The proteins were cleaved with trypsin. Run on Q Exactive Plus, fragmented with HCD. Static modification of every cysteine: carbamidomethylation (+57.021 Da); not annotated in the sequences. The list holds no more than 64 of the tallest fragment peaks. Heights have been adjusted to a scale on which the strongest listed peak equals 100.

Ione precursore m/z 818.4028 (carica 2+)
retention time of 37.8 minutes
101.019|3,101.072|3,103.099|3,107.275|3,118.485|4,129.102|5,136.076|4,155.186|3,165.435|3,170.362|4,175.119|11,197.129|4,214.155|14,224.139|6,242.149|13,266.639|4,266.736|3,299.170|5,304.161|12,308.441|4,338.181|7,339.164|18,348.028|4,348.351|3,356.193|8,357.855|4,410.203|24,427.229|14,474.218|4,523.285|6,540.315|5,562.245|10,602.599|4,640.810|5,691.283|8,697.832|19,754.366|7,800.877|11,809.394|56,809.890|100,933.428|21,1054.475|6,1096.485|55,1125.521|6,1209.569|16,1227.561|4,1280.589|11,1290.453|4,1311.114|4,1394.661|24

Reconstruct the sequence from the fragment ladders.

Precursor (2+) at m/z 818.4028: neutral mass 1634.791 Da.

Starting from water plus a proton (19.018), the y series reads from the C-terminus:
y1 175.119: +156.101 = R
y2 304.161: +129.042 = E
y4 562.245: +258.084 = maybe E + E
y5 691.283: +129.038 = E
y7 933.428: +242.145 = a gap (could be E + L/I, or K + N, in either order)
y8 1096.485: +163.057 = Y
y9 1209.569: +113.084 = L/I
y10 1280.589: +71.020 = A
Remaining mass between the last y ion and MH+: 355.21 = residues not identified by this step

b series, N-terminal end first, starting from the mass of a proton (1.007):
b2 242.149: +241.142 = a gap (could be L/I + Q, in either order)
b3 356.193: +114.044 = N
b4 427.229: +71.036 = A
b5 540.315: +113.086 = L/I

Together the steps give <241.142>NALY<242.145>E<258.084>ER, with each open stretch written as its mass. L = Leu or Ile.

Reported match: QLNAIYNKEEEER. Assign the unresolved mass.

The gap of 241.142 is QL, calculated 241.143.
The gap of 242.145 is NK, calculated 242.138.
The gap of 258.084 is EE, calculated 258.085.
Total: 1634.790 Da calculated, 1634.791 Da from the precursor.

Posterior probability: 0.98
Marked peaks: [(809.890, "prec-NH3++"), (809.394, "prec-H2O++"), (1096.485, "y8+"), (1394.661, "y11+"), (933.428, "y7+"), (697.832, "y11++"), (339.164, "b3-NH3+"), (1209.569, "y9+"), (427.229, "b4+"), (214.155, "a2+"), (242.149, "b2+"), (304.161, "y2+"), (175.119, "y1+"), (1280.589, "y10+"), (562.245, "y4+"), (356.193, "b3+"), (691.283, "y5+"), (754.366, "y12++"), (338.181, "b3-H2O+"), (523.285, "b5-NH3+"), (224.139, "b2-H2O+"), (540.315, "b5+"), (299.170, "int(LNA)"), (640.810, "y10++"), (136.076, "immonium Y"), (101.072, "a1+")]